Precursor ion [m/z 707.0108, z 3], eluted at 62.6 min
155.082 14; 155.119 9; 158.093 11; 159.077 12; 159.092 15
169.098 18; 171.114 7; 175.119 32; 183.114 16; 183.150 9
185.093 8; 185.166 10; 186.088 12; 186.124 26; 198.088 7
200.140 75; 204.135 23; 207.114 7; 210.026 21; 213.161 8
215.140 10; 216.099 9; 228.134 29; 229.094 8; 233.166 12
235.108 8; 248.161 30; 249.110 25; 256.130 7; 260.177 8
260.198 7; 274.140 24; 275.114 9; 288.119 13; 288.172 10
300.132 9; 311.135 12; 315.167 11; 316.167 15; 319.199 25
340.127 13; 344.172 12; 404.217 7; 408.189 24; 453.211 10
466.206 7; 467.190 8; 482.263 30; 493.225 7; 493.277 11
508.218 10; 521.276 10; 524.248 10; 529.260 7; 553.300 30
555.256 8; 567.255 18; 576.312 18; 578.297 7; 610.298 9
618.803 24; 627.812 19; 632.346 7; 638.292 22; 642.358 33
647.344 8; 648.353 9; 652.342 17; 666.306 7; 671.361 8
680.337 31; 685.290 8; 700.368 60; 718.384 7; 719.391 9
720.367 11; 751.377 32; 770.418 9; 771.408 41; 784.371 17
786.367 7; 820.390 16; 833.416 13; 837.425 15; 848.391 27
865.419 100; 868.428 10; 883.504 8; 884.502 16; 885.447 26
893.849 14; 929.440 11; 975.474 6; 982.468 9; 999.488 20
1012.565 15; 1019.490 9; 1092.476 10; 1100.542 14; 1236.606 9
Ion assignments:
865.419	b8
200.140	a2
700.368	y6
771.408	y7
751.377	b7
680.337	b6
248.161	y2
482.263	y4
553.300	y5
228.134	b2
848.391	b8-NH3
885.447	y8
319.199	y3
618.803	y12-H2O^2
999.488	y9
627.812	y12^2
567.255	b5
652.342	a6
837.425	a8
1100.542	y10
155.082	int PG
340.127	int SDH
159.077	int GT
186.088	int AN
315.167	b3
158.093	int AN-CO
453.211	int LSDH
868.428	y8-NH3
982.468	y9-NH3
1019.490	b10
1236.606	y12-H2O
216.099	int TN
300.132	int NNA
235.108	int AY
555.256	int PGTNNA
229.094	int NN
256.130	int PGT
207.114	int AY-CO
198.088	int TN-H2O
666.306	b13-NH3^2
Possible sequences:
- NLSDHLANPGTNNAFAYATK (prob. 0.99)
Modifications: none
Elemental formula: C92H139N27O31
Monoisotopic mass: 2118.0130 Da
Mass error: -1.2 ppm
Backbone bonds with an ion: 15 of 19
Termini: one end was not made by the enzyme

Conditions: Source organism: Chlamydomonas reinhardtii. Protein digestion was performed with trypsin. The instrument used was Orbitrap Exploris 480.